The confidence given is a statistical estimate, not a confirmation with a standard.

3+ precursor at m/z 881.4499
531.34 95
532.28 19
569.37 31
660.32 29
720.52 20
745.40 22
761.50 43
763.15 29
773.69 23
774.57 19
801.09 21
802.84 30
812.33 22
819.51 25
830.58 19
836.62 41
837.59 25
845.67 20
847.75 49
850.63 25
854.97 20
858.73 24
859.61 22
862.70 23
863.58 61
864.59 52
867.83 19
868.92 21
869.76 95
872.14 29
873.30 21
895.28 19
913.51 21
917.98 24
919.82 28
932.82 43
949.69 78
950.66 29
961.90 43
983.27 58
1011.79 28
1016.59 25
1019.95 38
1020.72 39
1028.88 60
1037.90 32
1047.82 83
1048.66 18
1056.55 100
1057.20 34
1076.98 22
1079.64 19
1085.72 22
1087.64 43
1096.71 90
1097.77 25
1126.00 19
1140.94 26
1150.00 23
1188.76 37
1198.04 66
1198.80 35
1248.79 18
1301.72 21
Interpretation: NVIQNPAVLM[+15.9949]PTLGSAASTTEPGETK [90%]
Modifications: oxidation on M10 | Chemical formula: C112H188N30O41S | Mass error: +0.4 ppm | Backbone bonds with an ion: 9 of 25 | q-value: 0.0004
Labelled peaks:
| m/z | ion |
|---|---|
| 531.34 | y5 |
| 532.28 | y5 isotope |
| 569.37 | b5 |
| 660.32 | y6 |
| 720.52 | b7-NH3 |
| 761.50 | y7 |
| 812.33 | b16++ |
| 819.51 | b8-NH3 |
| 836.62 | b8 |
| 837.59 | b8 isotope |
| 847.75 | b17++ or y17++ |
| 932.82 | b19-H2O++ |
| 949.69 | b9 or y9 |
| 983.27 | b20-H2O++ |
| 1020.72 | y10 |
| 1037.90 | y21++ |
| 1047.82 | b21-H2O++ |
| 1056.55 | b21++ |
| 1079.64 | b10-NH3 |
| 1096.71 | b10 |
| 1097.77 | b10 isotope |
| 1198.04 | b24++ |
| 1248.79 | b25++ |

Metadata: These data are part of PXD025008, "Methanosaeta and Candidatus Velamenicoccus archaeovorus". The sample: run type: fraction series; organism: Methanosaeta and Candidatus Velamenicoccus archaeovorus (enrichment culture); material: cells; medium: methanogenic medium with limonene as carbon source; extract: 10 000 S pellet (10kS cells); fraction: gel slice 01. The protease used was trypsin. How were the spectra acquired? On LTQ Orbitrap Velos, using CID. Low-resolution MS/MS; allow 0.5 m/z on fragment masses.